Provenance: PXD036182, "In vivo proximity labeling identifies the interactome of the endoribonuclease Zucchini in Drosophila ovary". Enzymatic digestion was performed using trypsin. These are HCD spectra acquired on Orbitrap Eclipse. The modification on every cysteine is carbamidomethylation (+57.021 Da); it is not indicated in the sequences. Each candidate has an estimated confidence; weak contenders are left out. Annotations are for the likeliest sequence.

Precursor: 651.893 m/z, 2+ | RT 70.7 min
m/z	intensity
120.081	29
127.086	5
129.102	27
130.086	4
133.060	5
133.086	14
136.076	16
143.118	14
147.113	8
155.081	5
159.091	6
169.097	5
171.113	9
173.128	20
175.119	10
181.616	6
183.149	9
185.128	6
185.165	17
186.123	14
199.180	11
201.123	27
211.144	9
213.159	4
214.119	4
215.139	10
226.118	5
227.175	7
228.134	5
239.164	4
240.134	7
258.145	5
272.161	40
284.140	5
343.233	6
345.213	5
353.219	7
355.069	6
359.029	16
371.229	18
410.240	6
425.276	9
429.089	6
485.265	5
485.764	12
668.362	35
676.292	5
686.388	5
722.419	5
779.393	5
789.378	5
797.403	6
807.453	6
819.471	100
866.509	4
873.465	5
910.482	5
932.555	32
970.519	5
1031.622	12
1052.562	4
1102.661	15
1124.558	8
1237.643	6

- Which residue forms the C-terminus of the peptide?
  Arginine, symbol R.

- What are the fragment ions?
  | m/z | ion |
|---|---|
| 175.119 | y1 +R |
| 722.419 | y6 |
| 819.471 | y7 +P |
| 410.240 | y7²⁺ |
| 932.555 | y8 +L |
| 1031.622 | y9 +V |
| 1102.661 | y10 +A |
| 201.123 | b2 +SL |
| 272.161 | b3 +A |
| 371.229 | b4 +V |
| 353.219 | b4-H2O |
| 173.128 | a2 |
| 343.233 | a4 |
| 143.118 | int. AV-CO |
| 171.113 | int. AV |
| 183.149 | int. LP-CO |
| 185.128 | int. LA |
| 185.165 | int. VL-CO |
| 199.180 | int. IL-CO |
| 211.144 | int. LP |
| 213.159 | int. VL |
| 227.175 | int. IL |
| 120.081 | F immonium |

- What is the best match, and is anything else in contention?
  1) SLAVLPSILSFR [secure, 99%]

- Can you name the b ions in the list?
  b2, b3 and b4.